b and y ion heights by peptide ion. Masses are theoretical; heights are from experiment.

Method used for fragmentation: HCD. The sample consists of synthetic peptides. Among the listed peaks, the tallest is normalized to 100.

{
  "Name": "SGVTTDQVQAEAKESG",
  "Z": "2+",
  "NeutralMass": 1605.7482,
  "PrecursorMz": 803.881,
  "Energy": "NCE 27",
  "mz": [145.061,163.071,244.129,292.114,345.177,410.196,420.209,446.225,491.246,561.251,620.289,658.328,682.320,689.310,691.326,722.849,731.855,760.365,766.365,788.378,819.384,916.437,918.453,987.474,1046.511,1116.517,1161.538,1187.554,1262.586,1363.634,1444.691],
  "intensity": [11,16,81,14,75,30,96,7,100,26,60,4,32,35,100,30,6,14,17,52,96,26,63,20,38,21,73,27,79,73,3],
  "label": ["b2","y2","b3","y3","b4","y8^2","y4","b5","y5","b6","y6","b13^2","y13^2","b7","y7","b14^2","y14^2","y15^2","b15^2","b8","y8","b9","y9","b10","y10","b11","y11","b12","y12","y13","b14"]
}

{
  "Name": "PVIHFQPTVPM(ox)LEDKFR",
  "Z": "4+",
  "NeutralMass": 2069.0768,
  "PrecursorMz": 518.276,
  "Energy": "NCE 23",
  "mz": [175.119,197.128,225.645,283.158,297.674,322.187,361.703,404.222,410.229,447.271,450.236,460.753,492.922,510.287,526.266,541.945,565.309,575.800,587.631,594.340,625.326,626.324,632.331,658.349,674.850,688.873,694.352,722.398,807.436,812.414,1019.567,1051.524],
  "intensity": [2,6,2,2,1,2,53,2,2,10,23,5,2,5,32,3,5,7,2,8,23,10,4,16,100,4,4,10,4,2,2,5],
  "label": ["y1","b2","y3^2","y4^2","b5^2","y2","b6^2","y6^2","b7^2","b4","y11^3","b8^2","y12^3","b9^2","y8^2","y13^3","y4","y9^2","y14^3","b5","y15^3","y10^2","b11^2","y16^3","y11^2","b12^2","y5","b6","y6","y13^2","b9","y8"]
}

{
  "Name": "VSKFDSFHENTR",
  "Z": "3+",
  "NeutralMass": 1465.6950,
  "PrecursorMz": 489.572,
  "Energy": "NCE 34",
  "mz": [175.119,187.108,315.203,328.659,390.210,445.709,503.223,519.252,576.757,640.805,656.311,684.321,890.411,1005.438,1152.507],
  "intensity": [29,13,26,25,17,25,28,42,100,28,40,61,18,12,20],
  "label": ["y1","b2","b3","y5^2","y3","y7^2","y8^2","y4","y9^2","y10^2","y5","y11^2","y7","y8","y9"]
}

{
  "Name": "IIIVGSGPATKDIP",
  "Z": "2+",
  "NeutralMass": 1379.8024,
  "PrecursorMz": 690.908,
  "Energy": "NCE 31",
  "mz": [116.071,227.175,229.155,340.259,439.328,576.835,741.414,798.436,808.493,885.468,909.540,942.489,1041.557,1152.662,1154.642,1265.746],
  "intensity": [84,100,5,40,8,3,3,3,2,3,2,19,12,50,9,31],
  "label": ["y1","b2","y2","b3","b4","b12^2","y7","y8","b9","y9","b10","y10","y11","b12","y12","b13"]
}

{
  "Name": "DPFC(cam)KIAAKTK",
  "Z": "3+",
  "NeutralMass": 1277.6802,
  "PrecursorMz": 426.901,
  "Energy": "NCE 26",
  "mz": [147.113,213.087,224.150,248.160,259.668,316.211,324.644,360.155,376.255,380.258,416.705,447.293,460.273,516.271,518.330,520.186,533.807,582.334,631.414,648.281,759.509,761.365],
  "intensity": [30,14,3,10,7,5,2,5,6,4,3,24,33,2,50,7,100,28,10,11,7,2],
  "label": ["y1","b2","y4^2","y2","y5^2","y6^2","b5^2","b3","y3","y7^2","b7^2","y4","y8^2","b9^2","y5","b4","y9^2","y10^2","y6","b5","y7","b6"]
}

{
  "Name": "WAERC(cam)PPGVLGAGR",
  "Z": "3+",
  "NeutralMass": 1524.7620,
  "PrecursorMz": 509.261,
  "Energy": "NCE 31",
  "mz": [175.119,232.140,237.145,258.124,286.679,303.178,352.153,360.199,363.716,400.679,412.243,449.205,473.283,477.716,492.258,527.250,543.267,570.309,572.352,583.792,629.373,634.830,647.822,670.349,703.298,726.426,823.478,954.425,983.509,1053.493],
  "intensity": [8,4,11,5,1,9,7,100,5,14,13,3,96,14,1,8,5,9,15,1,34,36,1,72,16,26,6,23,1,13],
  "label": ["y1","y2","y5^2","b2","y6^2","y3","b5^2","y4","y8^2","b6^2","y9^2","b7^2","y5","b8^2","y10^2","b9^2","b4","y11^2","y6","b10^2","y7","y12^2","b12^2","y13^2","b5","y8","y9","b8","y10","b9"]
}

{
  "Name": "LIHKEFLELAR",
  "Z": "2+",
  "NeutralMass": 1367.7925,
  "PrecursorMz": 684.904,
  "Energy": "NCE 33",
  "mz": [175.119,227.175,246.156,301.187,359.240,364.234,488.283,492.329,503.290,571.819,601.367,621.372,628.362,748.435,877.478,1005.573,1010.567,1123.651,1142.632,1194.688],
  "intensity": [9,2,1,9,7,28,5,4,11,100,7,4,8,21,52,43,1,1,12,1],
  "label": ["y1","b2","y2","y5^2","y3","b3","y4","b4","y8^2","y9^2","y5","b5","y10^2","y6","y7","y8","b8","b9","y9","b10"]
}

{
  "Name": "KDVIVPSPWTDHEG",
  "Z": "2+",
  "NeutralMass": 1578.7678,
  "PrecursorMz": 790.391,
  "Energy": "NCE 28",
  "mz": [244.129,342.141,343.198,456.282,457.168,513.220,555.350,558.215,652.403,688.354,739.435,744.295,752.875,841.348,928.380,1022.567,1025.432,1123.615,1124.501,1237.585,1336.653,1451.680],
  "intensity": [17,10,26,25,5,1,57,7,2,5,3,2,8,23,6,1,100,1,24,8,4,2],
  "label": ["b2","y3","b3","b4","y4","y9^2","b5","y5","b6","b12^2","b7","y6","b13^2","y7","y8","b9","y9","b10","y10","y11","y12","y13"]
}

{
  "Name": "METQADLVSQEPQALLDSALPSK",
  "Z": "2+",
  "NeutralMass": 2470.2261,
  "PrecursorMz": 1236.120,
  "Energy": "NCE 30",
  "mz": [147.113,234.145,261.090,331.198,362.138,444.282,490.197,515.319,561.234,602.351,676.261,717.378,789.345,830.462,888.413,943.546,975.445,1014.583,1103.504,1142.642,1232.546,1239.694,1368.737,1496.796,1583.828,1682.896,1795.980,1911.007],
  "intensity": [6,11,19,100,9,20,10,6,15,25,27,19,28,19,25,12,4,9,3,2,7,76,26,8,66,19,3,4],
  "label": ["y1","y2","b2","y3","b3","y4","b4","y5","b5","y6","b6","y7","b7","y8","b8","y9","b9","y10","b10","y11","b11","y12","y13","y14","y15","y16","y17","y18"]
}